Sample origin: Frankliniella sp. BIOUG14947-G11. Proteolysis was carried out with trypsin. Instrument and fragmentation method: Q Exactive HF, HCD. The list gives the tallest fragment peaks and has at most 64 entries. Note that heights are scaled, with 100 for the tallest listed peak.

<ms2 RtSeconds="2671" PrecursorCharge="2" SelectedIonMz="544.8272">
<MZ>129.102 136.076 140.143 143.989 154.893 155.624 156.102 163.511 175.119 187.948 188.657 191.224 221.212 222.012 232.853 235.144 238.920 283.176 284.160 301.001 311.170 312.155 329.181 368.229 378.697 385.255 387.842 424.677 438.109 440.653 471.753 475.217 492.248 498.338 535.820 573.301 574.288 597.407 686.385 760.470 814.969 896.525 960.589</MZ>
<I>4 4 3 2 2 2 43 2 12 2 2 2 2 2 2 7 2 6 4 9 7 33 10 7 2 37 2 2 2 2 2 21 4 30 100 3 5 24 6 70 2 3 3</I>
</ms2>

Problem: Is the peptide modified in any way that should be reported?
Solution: Yes. Reportable: lactylation on K2.

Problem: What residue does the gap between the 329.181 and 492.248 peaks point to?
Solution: A difference of 163.067 is observed; it matches tyrosine (Y), residue mass 163.063.

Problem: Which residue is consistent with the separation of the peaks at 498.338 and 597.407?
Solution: The peaks are 99.069 apart, matching valine (V) with residue mass 99.068.

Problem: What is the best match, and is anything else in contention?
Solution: QK[Lactyl]YVLPIR (90%)

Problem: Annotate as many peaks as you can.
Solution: y1 175.119; y3 385.255; y4 498.338; y5 597.407; y6 760.470; y7 960.589; b2 329.181; b3 492.248; y3-NH3 368.229; b2-H2O 311.170; b2-NH3 312.155; b3-NH3 475.217; b4-H2O 573.301; b4-NH3 574.288; b5-H2O 686.385; b7-H2O 896.525; precursor-H2O²⁺ 535.820; immonium Y 136.076

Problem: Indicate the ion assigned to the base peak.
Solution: You are looking at precursor-H2O²⁺ at m/z 535.820, which corresponds to the whole peptide after loss of water.

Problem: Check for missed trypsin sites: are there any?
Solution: No, none.

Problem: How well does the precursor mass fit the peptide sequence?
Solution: Computed m/z 544.8268, giving +0.8 ppm error.

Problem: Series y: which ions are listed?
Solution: y1, y3, y4, y5, y6 and y7.